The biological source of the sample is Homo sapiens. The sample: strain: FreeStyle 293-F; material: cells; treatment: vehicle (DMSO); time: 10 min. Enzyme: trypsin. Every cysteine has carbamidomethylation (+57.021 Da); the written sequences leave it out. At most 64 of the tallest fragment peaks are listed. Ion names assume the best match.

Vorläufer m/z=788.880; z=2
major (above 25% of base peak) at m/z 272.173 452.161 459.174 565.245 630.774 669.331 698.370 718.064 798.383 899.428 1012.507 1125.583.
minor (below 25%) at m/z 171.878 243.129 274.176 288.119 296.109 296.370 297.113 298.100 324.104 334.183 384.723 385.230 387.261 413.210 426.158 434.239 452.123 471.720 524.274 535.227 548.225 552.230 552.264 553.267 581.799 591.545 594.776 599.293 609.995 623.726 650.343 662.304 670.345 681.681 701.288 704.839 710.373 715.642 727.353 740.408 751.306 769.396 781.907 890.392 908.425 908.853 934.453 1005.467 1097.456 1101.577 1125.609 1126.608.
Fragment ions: {"y2": 272.173, "y6": 669.331, "y7": 798.383, "y8": 899.428, "y9": 1012.507, "y10": 1125.583, "b2": 324.104, "b3": 452.161, "b4": 565.245, "b7": 908.425, "b8": 1005.467, "b4-NH3": 548.225, "b7-H2O": 890.392, "a2": 296.109}
Peptide candidates:
1. CYQILTEPNADPR (0.99)
Mods: only the fixed ones
Molecular formula: C67H105N19O23S
Calculated mass: 1575.7351 Da
Share of listed intensity explained: 36%
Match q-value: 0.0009
Protein's organism: Homo sapiens
Measured neutral mass: 1575.745 Da
Cleavage: one end was not made by the enzyme
Order not fixed by the main ion series: C1-Y2, N9-D11, P12-R13